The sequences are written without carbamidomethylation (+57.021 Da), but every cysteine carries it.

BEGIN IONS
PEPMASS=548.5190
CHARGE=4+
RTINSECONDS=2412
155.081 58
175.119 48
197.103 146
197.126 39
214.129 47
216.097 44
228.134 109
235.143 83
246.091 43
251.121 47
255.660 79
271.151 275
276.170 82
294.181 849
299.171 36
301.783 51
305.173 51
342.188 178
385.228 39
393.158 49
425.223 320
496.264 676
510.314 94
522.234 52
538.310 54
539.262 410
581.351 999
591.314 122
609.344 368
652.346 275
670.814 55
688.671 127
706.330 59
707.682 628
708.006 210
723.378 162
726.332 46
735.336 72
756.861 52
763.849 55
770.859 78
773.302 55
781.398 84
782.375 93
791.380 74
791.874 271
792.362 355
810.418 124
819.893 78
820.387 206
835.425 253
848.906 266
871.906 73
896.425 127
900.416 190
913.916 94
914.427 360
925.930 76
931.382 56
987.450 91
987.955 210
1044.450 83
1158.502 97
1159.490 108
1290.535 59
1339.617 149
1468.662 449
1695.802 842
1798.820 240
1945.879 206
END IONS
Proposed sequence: AGGRPGLGGEDREESALNMFK
Est. probability: 0.99
Mods: none
Calculated mass: 2190.0488 Da
Bonds covered: 11 of 20
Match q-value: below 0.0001
Precursor neutral mass: 2190.047 Da
Stretches of unproven order: A1-R4, P5-G6, D11-E14, F20-K21
What each peak is: 294.181 [y2 +FK]; 425.223 [y3 +M]; 539.262 [y4 +N]; 652.346 [y5 +L]; 810.418 [y7 +SA]; 1339.617 [y11]; 791.874 [y14^2+ +GGE]; 1695.802 [y15 +L]; 342.188 [b4]; 496.264 [b6 +PG]; 609.344 [b7 +L]; 305.173 [b7^2+]; 723.378 [b9 +GG]; 1468.662 [b15]; 276.170 [y2-H2O]; 522.234 [y4-NH3]; 726.332 [b15-NH3^2+]; 581.351 [a7]; 155.081 [PG internal]; 214.129 [GR internal]; 228.134 [LN internal]; 246.091 [NM internal]; 271.151 [GGR internal]; 299.171 [ALN internal]; 393.158 [NMF internal]

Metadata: In terms of species, the sample is from Sordaria macrospora. Experimental condition: strain: R19027 (wild type); genotype: wild type; genome: PRJNA391581; material: mycelium; time: 7 days; medium: BMM liquid medium; method: trypsin digestion, pH 8. The protease here was trypsin.